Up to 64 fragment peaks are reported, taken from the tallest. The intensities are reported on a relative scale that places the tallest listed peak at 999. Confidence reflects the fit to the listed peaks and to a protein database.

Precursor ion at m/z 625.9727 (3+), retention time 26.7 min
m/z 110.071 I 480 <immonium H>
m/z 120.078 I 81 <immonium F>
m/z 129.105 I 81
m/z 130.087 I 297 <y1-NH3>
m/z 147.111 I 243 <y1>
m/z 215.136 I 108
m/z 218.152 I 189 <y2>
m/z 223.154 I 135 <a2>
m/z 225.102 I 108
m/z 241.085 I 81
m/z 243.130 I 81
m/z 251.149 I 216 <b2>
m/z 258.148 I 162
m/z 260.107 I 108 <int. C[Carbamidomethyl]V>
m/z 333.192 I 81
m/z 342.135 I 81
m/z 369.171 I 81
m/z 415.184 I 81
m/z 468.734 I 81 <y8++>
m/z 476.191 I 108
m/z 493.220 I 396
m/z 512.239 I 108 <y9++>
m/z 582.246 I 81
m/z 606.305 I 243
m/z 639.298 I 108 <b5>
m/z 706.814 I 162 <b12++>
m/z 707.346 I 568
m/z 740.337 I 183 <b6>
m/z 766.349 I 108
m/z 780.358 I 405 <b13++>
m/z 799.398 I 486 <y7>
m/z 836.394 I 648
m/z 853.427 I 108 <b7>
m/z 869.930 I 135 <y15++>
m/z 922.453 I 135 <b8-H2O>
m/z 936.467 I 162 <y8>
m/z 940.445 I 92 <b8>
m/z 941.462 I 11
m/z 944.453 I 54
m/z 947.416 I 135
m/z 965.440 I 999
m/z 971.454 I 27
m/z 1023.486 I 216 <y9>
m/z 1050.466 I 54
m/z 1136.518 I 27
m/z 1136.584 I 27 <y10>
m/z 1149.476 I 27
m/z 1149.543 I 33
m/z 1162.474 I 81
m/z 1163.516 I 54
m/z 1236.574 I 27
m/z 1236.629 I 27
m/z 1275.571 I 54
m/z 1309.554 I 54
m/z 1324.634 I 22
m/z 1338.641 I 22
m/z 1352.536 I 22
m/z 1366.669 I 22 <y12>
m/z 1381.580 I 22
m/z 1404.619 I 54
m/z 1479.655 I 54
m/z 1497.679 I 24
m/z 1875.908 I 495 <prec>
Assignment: HLC[Carbamidomethyl]VETISHYGDFVAK
Confidence: 0.99
Alternatives: none
Calculated monoisotopic mass: 1874.8985 Da | Cleavages seen: 12 of 15 | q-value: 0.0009 | Taxon: Cicer arietinum | Measured neutral mass: 1874.896 Da

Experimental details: Sample source (organism): Cicer arietinum. Recorded for this sample: material: seed; extract: TiO2 phosphopeptide enrichment. The protease used was trypsin. Instrument used: TripleTOF 6600.